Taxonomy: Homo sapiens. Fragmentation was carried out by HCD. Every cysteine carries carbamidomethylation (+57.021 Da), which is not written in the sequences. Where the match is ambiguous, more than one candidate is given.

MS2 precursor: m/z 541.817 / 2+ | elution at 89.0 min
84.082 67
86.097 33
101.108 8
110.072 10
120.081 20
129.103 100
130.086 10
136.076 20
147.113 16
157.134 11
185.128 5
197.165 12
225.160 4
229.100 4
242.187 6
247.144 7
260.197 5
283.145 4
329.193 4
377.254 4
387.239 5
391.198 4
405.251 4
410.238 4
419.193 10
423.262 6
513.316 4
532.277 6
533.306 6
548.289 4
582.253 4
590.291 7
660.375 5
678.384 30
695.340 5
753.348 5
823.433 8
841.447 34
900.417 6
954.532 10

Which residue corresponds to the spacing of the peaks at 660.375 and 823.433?
For a gap of 163.058, the match is tyrosine (Y), with residue mass 163.063.

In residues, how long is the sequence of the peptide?
Residue count: 9.

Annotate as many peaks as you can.
84.08 -> Imm-K-NH3, 86.10 -> Imm-L/I, 101.11 -> a1, 129.10 -> y1-H2O, 130.09 -> y1-NH3, 136.08 -> Imm-Y, 147.11 -> y1, 225.16 -> b2-NH3, 242.19 -> b2, 260.20 -> y2, 377.25 -> a3, 387.24 -> b3-H2O, 405.25 -> b3, 419.19 -> int YPSA, 423.26 -> y3, 532.28 -> int PSAYI, 533.31 -> precursor-NH3 2+, 660.38 -> b6, 678.38 -> y6, 823.43 -> b7, 841.45 -> y7, 954.53 -> y8

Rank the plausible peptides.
{"KIYPSAYIK": 0.99}

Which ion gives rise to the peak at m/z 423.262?
It is y3 at m/z 423.262: the last 3 residues (YIK), charge 1+.